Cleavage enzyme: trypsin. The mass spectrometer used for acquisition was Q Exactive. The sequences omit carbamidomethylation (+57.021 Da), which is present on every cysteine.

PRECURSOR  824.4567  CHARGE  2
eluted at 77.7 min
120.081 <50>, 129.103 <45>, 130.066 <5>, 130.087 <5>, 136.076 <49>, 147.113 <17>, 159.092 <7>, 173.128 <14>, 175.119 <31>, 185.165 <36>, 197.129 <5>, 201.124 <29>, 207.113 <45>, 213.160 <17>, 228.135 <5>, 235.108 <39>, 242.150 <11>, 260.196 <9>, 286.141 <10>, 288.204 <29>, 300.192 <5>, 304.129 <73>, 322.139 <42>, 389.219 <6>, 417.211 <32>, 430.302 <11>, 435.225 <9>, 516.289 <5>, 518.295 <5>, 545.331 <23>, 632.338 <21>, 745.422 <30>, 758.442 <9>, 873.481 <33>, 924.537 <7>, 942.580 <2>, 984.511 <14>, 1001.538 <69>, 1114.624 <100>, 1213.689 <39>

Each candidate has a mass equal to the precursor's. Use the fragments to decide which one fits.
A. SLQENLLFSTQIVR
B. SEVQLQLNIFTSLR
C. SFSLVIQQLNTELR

The answer is C. Matched b and y ions stand at 2 for A, 2 for B and 12 for C.

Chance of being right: 99%
Ions assigned: 120.081 imm. F, 173.128 int. SL-CO, 175.119 y1, 185.165 int. LV-CO, 201.124 int. SL, 207.113 a2, 213.160 int. LV, 228.135 int. LN, 235.108 b2, 242.150 int. IQ, 288.204 y2, 300.192 int. SLV, 304.129 b3-H2O, 322.139 b3, 417.211 b4-H2O, 435.225 b4, 518.295 y4, 632.338 y5, 745.422 y6, 873.481 y7, 984.511 y8-NH3, 1001.538 y8, 1114.624 y9, 1213.689 y10